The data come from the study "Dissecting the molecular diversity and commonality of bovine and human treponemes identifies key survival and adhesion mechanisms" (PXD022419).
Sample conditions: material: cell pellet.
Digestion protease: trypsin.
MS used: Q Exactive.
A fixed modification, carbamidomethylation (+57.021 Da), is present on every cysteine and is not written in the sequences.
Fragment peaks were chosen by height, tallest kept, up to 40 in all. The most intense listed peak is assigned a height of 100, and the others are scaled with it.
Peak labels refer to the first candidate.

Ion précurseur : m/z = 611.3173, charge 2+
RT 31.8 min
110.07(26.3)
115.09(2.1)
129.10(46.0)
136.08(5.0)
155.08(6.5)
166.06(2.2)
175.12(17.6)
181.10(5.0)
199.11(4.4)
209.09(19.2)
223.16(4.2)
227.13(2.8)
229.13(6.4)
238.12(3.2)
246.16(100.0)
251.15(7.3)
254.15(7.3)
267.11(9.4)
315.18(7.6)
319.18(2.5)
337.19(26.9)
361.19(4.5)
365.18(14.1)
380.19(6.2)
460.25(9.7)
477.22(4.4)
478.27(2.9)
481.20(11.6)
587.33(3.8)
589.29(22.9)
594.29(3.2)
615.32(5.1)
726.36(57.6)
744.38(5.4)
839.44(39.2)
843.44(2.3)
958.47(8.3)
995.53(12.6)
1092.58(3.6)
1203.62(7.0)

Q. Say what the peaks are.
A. 175.12 [y1 +R] | 246.16 [y2 +A] | 361.19 [y3 +D] | 460.25 [y4 +V] | 589.29 [y5 +E] | 726.36 [y6 +H] | 839.44 [y7 +L] | 995.53 [y9 +GV] | 1092.58 [y10 +P] | 229.13 [y2-NH3] | 209.09 [b2-H2O] | 365.18 [b4-H2O] | 478.27 [b5-H2O] | 615.32 [b6-H2O] | 744.38 [b7-H2O] | 843.44 [b8-H2O] | 958.47 [b9-H2O] | 199.11 [a2] | 155.08 [PG internal] | 223.16 [LH-CO internal] | 251.15 [LH internal] | 254.15 [PGV internal] | 267.11 [HE internal] | 380.19 [LHE internal] | 481.20 [HEVD internal] | 110.07 [imm(H)]

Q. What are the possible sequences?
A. EPGVLHEVDAR, probability 99%

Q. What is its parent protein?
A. Electron transfer flavoprotein subunit beta (etfB, A0A0B7GYW9, Treponema phagedenis), residues 235 to 245.